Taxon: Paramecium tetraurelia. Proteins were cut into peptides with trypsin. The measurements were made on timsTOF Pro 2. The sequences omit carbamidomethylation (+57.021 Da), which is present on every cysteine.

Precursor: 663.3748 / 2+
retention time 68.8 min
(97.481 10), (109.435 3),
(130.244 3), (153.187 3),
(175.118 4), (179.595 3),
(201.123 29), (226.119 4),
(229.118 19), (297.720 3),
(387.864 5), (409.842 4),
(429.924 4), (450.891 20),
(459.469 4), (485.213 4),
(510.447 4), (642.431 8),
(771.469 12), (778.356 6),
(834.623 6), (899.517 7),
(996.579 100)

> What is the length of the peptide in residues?
The peptide is 11 residues long.

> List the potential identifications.
DITPQELQILR
Estimated probability: 0.99
Alternatives: n/a

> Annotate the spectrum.
175.12 y1 | 201.12 a2 | 226.12 int(PQ) | 229.12 b2 | 642.43 y5 | 771.47 y6 | 899.52 y7 | 996.58 y8